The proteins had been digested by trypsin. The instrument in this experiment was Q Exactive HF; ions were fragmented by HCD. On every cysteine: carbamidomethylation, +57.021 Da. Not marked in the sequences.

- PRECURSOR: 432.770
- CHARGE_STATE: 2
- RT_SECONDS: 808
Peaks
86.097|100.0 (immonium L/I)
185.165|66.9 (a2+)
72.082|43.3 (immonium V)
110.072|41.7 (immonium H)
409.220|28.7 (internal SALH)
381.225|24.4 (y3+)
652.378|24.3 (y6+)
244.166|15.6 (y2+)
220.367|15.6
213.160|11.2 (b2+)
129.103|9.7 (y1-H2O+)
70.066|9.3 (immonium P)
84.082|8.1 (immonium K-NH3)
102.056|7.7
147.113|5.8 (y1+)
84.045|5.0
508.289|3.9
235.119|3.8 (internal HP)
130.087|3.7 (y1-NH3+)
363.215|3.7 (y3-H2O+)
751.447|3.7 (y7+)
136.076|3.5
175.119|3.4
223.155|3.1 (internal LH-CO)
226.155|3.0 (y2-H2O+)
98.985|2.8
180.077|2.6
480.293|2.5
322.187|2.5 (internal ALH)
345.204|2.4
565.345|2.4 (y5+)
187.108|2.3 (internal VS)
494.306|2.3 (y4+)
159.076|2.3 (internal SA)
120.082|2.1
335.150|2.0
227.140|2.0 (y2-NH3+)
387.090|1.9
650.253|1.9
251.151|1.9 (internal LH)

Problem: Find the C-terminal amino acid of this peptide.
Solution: Lysine, K.

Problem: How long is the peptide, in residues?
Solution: A total of 8 residues.

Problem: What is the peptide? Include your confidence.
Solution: {"LVSALHPK": "99%"}